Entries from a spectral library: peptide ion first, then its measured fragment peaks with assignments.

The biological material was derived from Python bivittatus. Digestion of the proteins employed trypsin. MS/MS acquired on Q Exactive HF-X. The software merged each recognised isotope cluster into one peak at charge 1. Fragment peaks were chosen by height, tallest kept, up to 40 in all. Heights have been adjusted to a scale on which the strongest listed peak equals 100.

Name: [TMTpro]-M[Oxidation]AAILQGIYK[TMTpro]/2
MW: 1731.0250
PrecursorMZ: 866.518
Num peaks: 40
110.072 11
120.081 8
175.119 7
230.170 26
232.177 7
233.180 15
305.214 26 tag ion
323.225 15
388.252 9
388.289 9
404.283 19
451.320 46 y(1)
452.250 10 b(1)
459.289 7 b(2)-64
530.326 16 b(3)-64
594.325 16 b(3)
614.383 32 y(2)
643.413 30 b(4)-64
707.409 15 b(4)
756.494 14 b(5)-64
784.490 27 y(4)
820.492 11 b(5)
884.551 7 b(6)-64
885.560 8
1015.552 9
1025.632 25 y(6)
1054.660 12 b(8)-64
1138.719 8 y(7)
1209.753 7 y(8)
1218.733 7
1386.850 8
1507.906 53
1508.779 9
1511.912 12
1512.922 17
1571.900 12
1573.840 7
1574.915 7
1668.921 10
1669.038 100
Match probability: 99%

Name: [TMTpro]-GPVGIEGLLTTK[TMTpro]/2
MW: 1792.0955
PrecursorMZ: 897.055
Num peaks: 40
110.072 7
120.081 7
136.076 3
175.119 3
209.708 3
230.170 16
232.177 3
233.180 7
305.215 12 tag ion
323.225 10
362.236 14 b(1)
388.289 7
418.299 3
451.320 25 y(1)
530.362 6 a(3)
552.368 11 y(2)
558.358 11 b(3)
615.379 12 b(4)
653.415 14 y(3)
700.469 3 a(5)
727.451 4
728.463 11 b(5)
766.500 8 y(4)
914.528 7 b(7)
936.605 11 y(6)
999.615 4 a(8)
1027.611 13 b(8)
1065.647 8 y(7)
1140.694 10 b(9)
1235.755 9 y(9)
1241.741 4 b(10)
1431.873 6 y(11)
1488.895 3
1563.942 4
1618.960 3
1631.965 24
1636.982 42
1713.001 10
1775.094 4
1793.103 100 p
Match probability: 99%

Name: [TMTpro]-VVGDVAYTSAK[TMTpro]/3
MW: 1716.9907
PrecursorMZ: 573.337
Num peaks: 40
110.072 3
119.049 4
136.076 77 imm(Y)
161.092 4 TS-28 internal
171.076 5 TS-18 internal
173.056 2 GD internal
189.087 2 TS internal
192.102 4
207.113 3
209.678 2
230.081 2
230.170 7
233.180 2
237.123 5 YT-28 internal
247.108 4 YT-18 internal
265.118 5 YT internal
272.124 4 VGD internal
305.214 7 tag ion
318.145 3
338.202 2
376.288 4 a(1)
388.288 3
404.283 23 b(1)
428.247 2 y(5)-18^2+
451.320 40 y(1)
503.351 12 b(2)
522.357 33 y(2)
560.372 4 b(3)
591.379 2 y(3)-18
609.389 35 y(3)
674.393 2
675.399 100 b(4)
710.436 22 y(4)
746.473 7 a(5)
774.468 50 b(5)
817.508 3 a(6)
845.505 65 b(6)
855.489 3 y(5)-18
873.500 4 y(5)
1008.569 3 b(7)
Match probability: 99%

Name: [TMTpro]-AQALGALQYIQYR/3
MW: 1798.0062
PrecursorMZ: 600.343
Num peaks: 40
110.072 2
136.076 7 imm(Y)
157.134 4 AL-28 internal
158.092 5 y(1)-17
175.119 13 y(1)
185.128 3 AL internal
242.150 16 LQ internal
247.108 3
249.160 4
264.134 4 QY-28 internal
292.129 4 QY internal
305.214 2 tag ion
321.156 6 y(2)-17
338.182 10 y(2)
376.251 13 b(1)
393.278 4
405.213 7 LQY internal
431.204 4
432.188 3
449.214 5 y(3)-17
466.241 16 y(3)
504.310 44 b(2)
547.352 8 a(3)
574.344 3
575.347 100 b(3)
579.325 25 y(4)
660.436 4 a(4)
688.431 28 b(4)
742.388 50 y(5)
745.452 65 b(5)
788.495 6 a(6)
816.490 46 b(6)
852.436 11
853.421 14 y(6)-17
870.447 49 y(6)
929.573 6 b(7)
983.530 18 y(7)
1054.568 5 y(8)
1094.562 4 y(9)-17
1111.589 27 y(9)
Match probability: 99%

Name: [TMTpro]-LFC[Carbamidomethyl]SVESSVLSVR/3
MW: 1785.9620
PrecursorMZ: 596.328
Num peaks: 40
120.081 56 imm(F)
159.113 19 SV-28 internal
175.119 23 y(1)
187.108 11 SV internal
229.119 5 VE internal
256.129 6
257.161 5 y(2)-17
274.187 6 y(2)
305.214 6 tag ion
344.193 7 y(3)-17
385.171 5
390.304 9 a(1)
418.299 96 b(1)
457.276 5 y(4)-17
474.304 43 y(4)
537.372 5 a(2)
565.367 63 b(2)
573.372 20 y(5)
582.394 6
634.388 41
660.404 31 y(6)
697.403 7 a(3)
703.409 31
721.420 7
721.430 28
725.397 33 b(3)
729.425 5 y(7)-18
747.436 74 y(7)
774.483 11
784.435 5 a(4)
785.436 6
794.419 68 b(4)-18
812.429 54 b(4)
858.468 11 y(8)-18
859.470 13
876.478 100 y(8)
911.497 13 b(5)
975.547 5 y(9)
976.550 7
1062.579 14 y(10)
Match probability: 99%